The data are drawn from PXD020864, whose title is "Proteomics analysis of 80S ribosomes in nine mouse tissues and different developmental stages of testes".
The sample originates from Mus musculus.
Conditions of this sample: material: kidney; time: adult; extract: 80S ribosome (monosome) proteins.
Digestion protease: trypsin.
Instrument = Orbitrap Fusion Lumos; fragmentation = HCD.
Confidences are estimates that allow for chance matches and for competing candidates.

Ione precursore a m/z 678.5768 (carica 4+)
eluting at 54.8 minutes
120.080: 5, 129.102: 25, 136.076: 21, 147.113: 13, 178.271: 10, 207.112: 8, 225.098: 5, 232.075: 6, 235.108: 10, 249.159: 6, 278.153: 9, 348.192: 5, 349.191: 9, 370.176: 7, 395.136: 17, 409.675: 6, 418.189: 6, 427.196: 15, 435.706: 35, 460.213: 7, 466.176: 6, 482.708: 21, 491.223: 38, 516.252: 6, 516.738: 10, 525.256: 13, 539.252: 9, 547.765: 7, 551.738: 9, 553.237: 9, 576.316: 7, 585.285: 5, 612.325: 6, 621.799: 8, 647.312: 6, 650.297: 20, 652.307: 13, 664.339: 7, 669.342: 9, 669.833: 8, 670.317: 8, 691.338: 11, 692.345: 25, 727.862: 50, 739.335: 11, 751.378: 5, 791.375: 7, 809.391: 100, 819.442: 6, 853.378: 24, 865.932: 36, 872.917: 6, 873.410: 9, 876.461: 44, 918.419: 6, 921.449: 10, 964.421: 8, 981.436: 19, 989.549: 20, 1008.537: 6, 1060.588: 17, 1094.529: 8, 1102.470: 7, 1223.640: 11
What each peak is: y_1+ = 147.113, y_2+ = 278.153, y_3+ = 349.191, y_5+ = 576.316, y_6+ = 691.338, y_7+ = 819.442, y_8+ = 876.461, y_9+ = 989.549, y_10+ = 1060.588, y_11+ = 1223.640, y_11++ = 612.325, y_12++ = 692.345, y_13++ = 727.862, y_14++ = 809.391, y_15++ = 865.932, b_5+ = 553.237, b_6+ = 652.307, b_7+ = 739.335, b_7++ = 370.176, b_8+ = 853.378, b_8++ = 427.196, b_9+ = 981.436, b_9++ = 491.223, b_10+ = 1094.529, b_10++ = 547.765, b_16++ = 918.419, y_1-H2O+ = 129.102, y_16-NH3++ = 921.449, b_8-H2O++ = 418.189, b_9-NH3+ = 964.421, b_9-NH3++ = 482.708, b_10-NH3++ = 539.252, internal-YA-CO = 207.112, internal-AC(+57.02) = 232.075, internal-YA = 235.108, internal-LYA = 348.192, internal-YAC(+57.02) = 395.136, internal-AC(+57.02)YA = 466.176, imm. Y = 136.076
Candidate sequences:
1) KDHGDVSNQLYAC(+57.02)YAIGKDVQAMK (99%)
Mods: carbamidomethylation on C13 | Elemental formula: C116H183N33O38S2 | Theoretical neutral mass: 2710.2843 Da | Precursor mass error: -2.3 ppm | Share of listed intensity explained: 75% | Cleavages seen: 18 of 23 | Protein: V-type proton ATPase subunit B, kidney isoform (Atp6v1b1, Q91YH6) | Residues: 407-430 | Protein's organism: Mus musculus | Precursor neutral mass: 2710.278 Da | Order not shown by the fragments: K1-D5, V20-Q21